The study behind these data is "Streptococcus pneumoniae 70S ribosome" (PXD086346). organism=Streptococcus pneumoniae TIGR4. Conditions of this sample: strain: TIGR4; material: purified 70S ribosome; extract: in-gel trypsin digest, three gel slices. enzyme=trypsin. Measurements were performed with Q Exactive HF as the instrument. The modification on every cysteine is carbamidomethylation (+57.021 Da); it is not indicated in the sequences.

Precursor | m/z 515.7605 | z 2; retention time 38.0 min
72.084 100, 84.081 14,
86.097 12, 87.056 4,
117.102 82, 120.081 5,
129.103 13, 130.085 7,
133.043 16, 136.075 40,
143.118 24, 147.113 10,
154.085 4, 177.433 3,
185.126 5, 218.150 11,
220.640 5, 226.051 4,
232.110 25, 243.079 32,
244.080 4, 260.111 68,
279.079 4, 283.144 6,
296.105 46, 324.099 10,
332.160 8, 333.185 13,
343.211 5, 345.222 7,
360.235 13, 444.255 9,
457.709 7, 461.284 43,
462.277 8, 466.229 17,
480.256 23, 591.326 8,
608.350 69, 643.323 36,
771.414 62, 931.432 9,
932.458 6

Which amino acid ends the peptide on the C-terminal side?
Residue: lysine (K).

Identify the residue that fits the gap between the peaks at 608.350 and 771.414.
The distance between the peaks is 163.064, which fits the residue mass of tyrosine (Y), 163.063.

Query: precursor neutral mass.
Applying (m/z − 1.00728) × 2 yields 1029.506 Da.

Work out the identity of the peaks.
immonium K-NH3 at 84.081 | immonium F at 120.081 | y1-H2O at 129.103 | y1-NH3 at 130.085 | immonium C(cam) at 133.043 | immonium Y at 136.075 | y1 at 147.113 | a2 at 232.110 | b2 at 260.111 | int. CY-CO at 296.105 | int. CY at 324.099 | y3-NH3 at 343.211 | y3 at 360.235 | y4-NH3 at 444.255 | y7-NH3++ at 457.709 | y4 at 461.284 | y7++ at 466.229 | y5-NH3 at 591.326 | y5 at 608.350 | y6 at 771.414 | y7 at 931.432

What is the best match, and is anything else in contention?
VCYFTGRK
How sure: 99%
Not ruled out: none

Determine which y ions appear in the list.
y1, y3, y4, y5, y6 and y7.

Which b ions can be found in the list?
b2.